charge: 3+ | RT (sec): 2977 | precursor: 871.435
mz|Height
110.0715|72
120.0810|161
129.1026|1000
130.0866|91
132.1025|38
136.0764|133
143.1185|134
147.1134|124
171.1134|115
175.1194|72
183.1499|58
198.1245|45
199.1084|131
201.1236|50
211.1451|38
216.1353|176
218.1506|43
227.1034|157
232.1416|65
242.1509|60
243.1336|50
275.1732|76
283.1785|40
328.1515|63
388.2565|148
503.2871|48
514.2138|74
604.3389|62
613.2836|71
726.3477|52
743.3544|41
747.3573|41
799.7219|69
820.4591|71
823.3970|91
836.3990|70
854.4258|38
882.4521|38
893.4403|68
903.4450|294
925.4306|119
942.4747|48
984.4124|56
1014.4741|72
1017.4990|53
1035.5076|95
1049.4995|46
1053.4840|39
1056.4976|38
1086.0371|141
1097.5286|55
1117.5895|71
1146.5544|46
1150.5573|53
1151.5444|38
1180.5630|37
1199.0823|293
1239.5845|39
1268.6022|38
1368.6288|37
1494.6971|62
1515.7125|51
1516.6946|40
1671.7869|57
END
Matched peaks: no ion series assigned
Hits: not identified
Measured neutral mass: 2611.283 Da

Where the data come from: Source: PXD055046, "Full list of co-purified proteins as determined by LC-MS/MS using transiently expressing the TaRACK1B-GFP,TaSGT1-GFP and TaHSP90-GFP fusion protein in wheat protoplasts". Sample from Triticum aestivum. Experimental condition: material: protoplasts; genotype: transient expression of TaSGT1-GFP; treatment: bait TaSGT1-GFP; time: 16 h after transfection; extract: immunoprecipitation eluate. Digested with trypsin. Fragmentation | HCD.